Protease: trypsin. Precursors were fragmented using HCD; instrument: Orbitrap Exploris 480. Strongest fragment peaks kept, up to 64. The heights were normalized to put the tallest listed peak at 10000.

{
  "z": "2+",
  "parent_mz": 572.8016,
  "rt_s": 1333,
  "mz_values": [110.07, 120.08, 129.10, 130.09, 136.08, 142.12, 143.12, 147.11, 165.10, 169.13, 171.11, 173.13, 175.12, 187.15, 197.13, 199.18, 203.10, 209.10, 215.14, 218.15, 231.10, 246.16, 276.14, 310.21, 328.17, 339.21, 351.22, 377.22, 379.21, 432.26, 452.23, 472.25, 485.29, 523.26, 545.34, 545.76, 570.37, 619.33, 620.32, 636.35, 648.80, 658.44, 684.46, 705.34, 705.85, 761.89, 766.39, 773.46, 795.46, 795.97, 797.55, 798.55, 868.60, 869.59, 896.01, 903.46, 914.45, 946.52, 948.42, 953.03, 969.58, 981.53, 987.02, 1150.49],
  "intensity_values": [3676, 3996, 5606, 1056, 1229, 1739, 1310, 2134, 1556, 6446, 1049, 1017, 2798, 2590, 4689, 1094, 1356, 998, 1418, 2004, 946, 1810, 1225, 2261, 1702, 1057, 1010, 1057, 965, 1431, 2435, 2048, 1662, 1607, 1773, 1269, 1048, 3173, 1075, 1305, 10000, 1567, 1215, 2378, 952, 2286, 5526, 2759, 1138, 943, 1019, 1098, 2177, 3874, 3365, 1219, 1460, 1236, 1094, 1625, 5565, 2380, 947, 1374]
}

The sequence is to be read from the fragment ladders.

Taking the precursor at m/z 572.8016 with its charge of 2+, we get a neutral mass of 1143.589 Da.

y series, C-terminal end first, starting from the mass of water plus a proton (19.018):
y1 175.12: +156.10 = R
y2 246.16: +71.04 = A
y4 472.25: +226.09 = possibly E + P (order not shown)
y5 619.33: +147.08 = F
y6 766.39: +147.06 = F
y7 903.46: +137.07 = H
Delta mass, final y ion to intact peptide (MH+): 241.14 = possibly L/I + Q (order not shown)

b series | from N-terminus | start H+ (1.007):
b2 171.11: +170.10 = possibly A + V, or G + L/I (order not shown)
b4 379.21: +208.10 = possibly A + H (order not shown)

Across the two ladders, b 171.11 to the complement of y 903.46: 71.03 = A

Partial sequence: [gap 170.10]AHFF[gap 226.09]AR.

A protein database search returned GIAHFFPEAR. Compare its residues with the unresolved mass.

GI weighs 170.106, for the gap of 170.10.
PE weighs 226.095, for the gap of 226.09.
Calculated mass 1143.583 Da; observed 1143.589 Da.

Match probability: 0.99
Peak identities: H immonium (110.07), F immonium (120.08), a2 (143.12), b2 (171.11), y1 (175.12), y2 (246.16), b6-H2O++ (328.17), a4 (351.22), b4 (379.21), y7++ (452.23), y4 (472.25), y5 (619.33), y6 (766.39), y7 (903.46)
Probable second peptide in the scan: ITNGNGGSHVRIDPVDILKER/4 at m/z 573.32, with b2 (215.14), y3 (432.26), y4 (545.34), y6 (773.46), y8 (969.58)